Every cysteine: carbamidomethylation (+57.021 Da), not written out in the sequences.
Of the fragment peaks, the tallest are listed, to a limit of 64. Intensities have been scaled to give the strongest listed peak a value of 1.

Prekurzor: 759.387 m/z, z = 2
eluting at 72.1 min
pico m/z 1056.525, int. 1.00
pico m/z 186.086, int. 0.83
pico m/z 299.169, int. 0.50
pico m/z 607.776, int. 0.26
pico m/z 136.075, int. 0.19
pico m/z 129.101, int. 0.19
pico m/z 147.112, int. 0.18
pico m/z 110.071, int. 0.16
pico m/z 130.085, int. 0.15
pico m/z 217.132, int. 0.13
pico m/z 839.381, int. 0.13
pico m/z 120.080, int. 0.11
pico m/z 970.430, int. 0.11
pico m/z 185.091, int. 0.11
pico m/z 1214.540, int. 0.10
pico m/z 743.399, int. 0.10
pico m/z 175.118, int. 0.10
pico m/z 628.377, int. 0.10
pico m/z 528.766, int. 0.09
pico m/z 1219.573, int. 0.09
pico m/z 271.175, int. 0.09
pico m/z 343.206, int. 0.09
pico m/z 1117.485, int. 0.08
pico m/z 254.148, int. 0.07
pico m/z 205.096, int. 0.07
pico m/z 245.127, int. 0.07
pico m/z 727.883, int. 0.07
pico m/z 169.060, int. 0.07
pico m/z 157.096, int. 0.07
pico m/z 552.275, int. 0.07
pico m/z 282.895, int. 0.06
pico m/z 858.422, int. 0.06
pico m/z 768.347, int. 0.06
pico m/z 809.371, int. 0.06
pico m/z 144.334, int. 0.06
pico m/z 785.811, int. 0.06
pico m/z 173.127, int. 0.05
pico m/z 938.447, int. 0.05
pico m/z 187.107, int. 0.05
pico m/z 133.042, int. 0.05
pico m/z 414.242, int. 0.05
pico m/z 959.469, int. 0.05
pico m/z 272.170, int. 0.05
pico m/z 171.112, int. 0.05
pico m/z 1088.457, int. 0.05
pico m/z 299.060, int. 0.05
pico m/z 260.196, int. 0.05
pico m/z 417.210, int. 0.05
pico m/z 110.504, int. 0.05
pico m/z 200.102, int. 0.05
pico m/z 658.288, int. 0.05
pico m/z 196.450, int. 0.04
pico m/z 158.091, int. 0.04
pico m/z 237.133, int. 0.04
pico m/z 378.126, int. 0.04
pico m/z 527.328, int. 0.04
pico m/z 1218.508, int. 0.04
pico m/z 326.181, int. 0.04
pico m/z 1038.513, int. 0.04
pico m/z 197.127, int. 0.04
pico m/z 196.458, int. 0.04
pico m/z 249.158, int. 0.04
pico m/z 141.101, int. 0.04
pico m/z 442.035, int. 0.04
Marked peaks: y1 +R (175.118); y3 +PA (343.206); y4 +A (414.242); y5 +L (527.328); y6 +T (628.377); y7 +D (743.399); y8 +D (858.422); y9 +T (959.469); y10 +P (1056.525); y10(2+) (528.766); b2 +AN (186.086); b3 +L (299.169); y3-NH3 (326.181); y10-H2O (1038.513); b2-NH3 (169.060); a2 (158.091); a3 (271.175); imm. Y (136.075)
Proposed peptide: ANLYPTDDTLAPAR
Posterior probability: 90%
Next best: none close
Mods: none
Elemental formula: C66H104N18O23
Calculated monoisotopic mass: 1516.7522 Da
Intensity explained: 50%
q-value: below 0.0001
Protein: Protein tyrosine phosphatase non-receptor type 13 (PTPN13, A0A671V7T6)
Species: Sparus aurata
Neutral mass: 1516.759 Da
Order not shown by the fragments: A1-N2, P12-A13

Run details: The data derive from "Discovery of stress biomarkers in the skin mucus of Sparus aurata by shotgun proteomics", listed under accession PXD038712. Taxonomy: Sparus aurata. Sample conditions: material: skin mucus; treatment: hypoxia. The digestion used trypsin. Spectra were acquired on Q Exactive.